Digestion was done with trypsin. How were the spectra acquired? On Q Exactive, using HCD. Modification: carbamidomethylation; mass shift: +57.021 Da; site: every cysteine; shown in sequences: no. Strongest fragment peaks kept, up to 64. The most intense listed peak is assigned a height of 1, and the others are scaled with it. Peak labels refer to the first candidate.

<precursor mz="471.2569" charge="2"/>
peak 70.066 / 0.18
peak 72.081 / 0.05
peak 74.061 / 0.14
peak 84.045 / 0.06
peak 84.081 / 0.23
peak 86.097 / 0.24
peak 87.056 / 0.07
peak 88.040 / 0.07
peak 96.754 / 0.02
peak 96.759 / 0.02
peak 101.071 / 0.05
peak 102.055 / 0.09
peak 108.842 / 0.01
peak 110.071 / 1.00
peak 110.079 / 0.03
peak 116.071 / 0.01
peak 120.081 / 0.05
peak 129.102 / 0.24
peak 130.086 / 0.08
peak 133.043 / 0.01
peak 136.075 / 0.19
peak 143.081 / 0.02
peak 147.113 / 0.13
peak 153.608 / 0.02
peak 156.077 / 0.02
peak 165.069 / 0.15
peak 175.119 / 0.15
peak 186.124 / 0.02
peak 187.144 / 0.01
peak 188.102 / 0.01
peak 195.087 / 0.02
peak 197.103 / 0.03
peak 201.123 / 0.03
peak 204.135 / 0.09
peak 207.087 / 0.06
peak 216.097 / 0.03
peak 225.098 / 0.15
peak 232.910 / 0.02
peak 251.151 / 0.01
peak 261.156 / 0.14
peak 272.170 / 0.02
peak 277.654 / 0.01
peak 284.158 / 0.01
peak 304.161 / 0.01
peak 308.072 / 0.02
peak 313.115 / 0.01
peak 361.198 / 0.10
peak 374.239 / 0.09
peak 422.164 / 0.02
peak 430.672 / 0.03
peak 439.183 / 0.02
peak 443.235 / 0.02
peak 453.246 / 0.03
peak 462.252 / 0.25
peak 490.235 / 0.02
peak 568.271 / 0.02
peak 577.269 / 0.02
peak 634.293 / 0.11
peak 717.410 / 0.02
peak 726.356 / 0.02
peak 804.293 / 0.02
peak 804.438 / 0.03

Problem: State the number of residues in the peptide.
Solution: The peptide is 9 residues long.

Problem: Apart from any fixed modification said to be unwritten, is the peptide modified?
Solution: None.

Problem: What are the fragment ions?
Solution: [(74.061, "imm. T"), (84.045, "imm. E-H2O"), (84.081, "imm. K-NH3"), (86.097, "imm. L/I"), (102.055, "imm. E"), (110.071, "imm. H"), (129.102, "y1-H2O+"), (130.086, "y1-NH3+"), (147.113, "y1+"), (186.124, "y2-H2O+"), (197.103, "a2+"), (204.135, "y2+"), (207.087, "b2-H2O+"), (225.098, "b2+"), (261.156, "y3+"), (374.239, "y4+"), (462.252, "precursor-H2O++"), (568.271, "b5+"), (717.410, "y7+"), (804.438, "y8+")]

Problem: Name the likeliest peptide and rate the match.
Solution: HSTIELGGK
Confidence: 99%

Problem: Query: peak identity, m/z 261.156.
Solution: The ion at m/z 261.156 is y3+, corresponding to the last 3 residues (GGK), charge 1+.

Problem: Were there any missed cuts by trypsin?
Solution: Missed sites: 0.